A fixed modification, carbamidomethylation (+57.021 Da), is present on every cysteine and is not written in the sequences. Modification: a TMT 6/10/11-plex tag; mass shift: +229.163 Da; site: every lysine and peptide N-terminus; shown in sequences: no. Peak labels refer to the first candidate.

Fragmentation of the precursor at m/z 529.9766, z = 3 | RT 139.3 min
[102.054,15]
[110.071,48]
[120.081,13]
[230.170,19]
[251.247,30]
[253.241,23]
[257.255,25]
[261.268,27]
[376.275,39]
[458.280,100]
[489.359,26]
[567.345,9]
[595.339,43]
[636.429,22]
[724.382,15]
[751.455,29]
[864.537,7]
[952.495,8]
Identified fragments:
y1 +K: 376.275
y2 +I: 489.359
y3 +F: 636.429
y4 +D: 751.455
y5 +L: 864.537
b2 +LD: 458.280
b3 +H: 595.339
b4 +E: 724.382
b6 +LD: 952.495
a3: 567.345
E immonium: 102.054
H immonium: 110.071
F immonium: 120.081
intact tag: 230.170
Candidate peptides:
* LDHELDFIK | 99%
Formula: C68[13C]8H120N14[15N]2O20
Calculated monoisotopic mass: 1586.9074 Da
Mass error: +0.4 ppm
Intensity explained: 79%
Cleavages seen: 7 of 8
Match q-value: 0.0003
Species: Mytilus galloprovincialis
Precursor neutral mass: 1586.908 Da
Order not shown by the fragments: L1-D2

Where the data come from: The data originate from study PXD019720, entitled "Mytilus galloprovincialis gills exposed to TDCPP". This one is from Mytilus galloprovincialis. The sample: run type: fraction series; material: gills; mixed conditions: control, solvent control (acetone) and TDCPP 10 µg/L at 7 and 28 days; extract: high pH reversed-phase peptide fraction; fraction: fraction 4. Digested with trypsin. Measurements were performed with LTQ Orbitrap Elite as the instrument.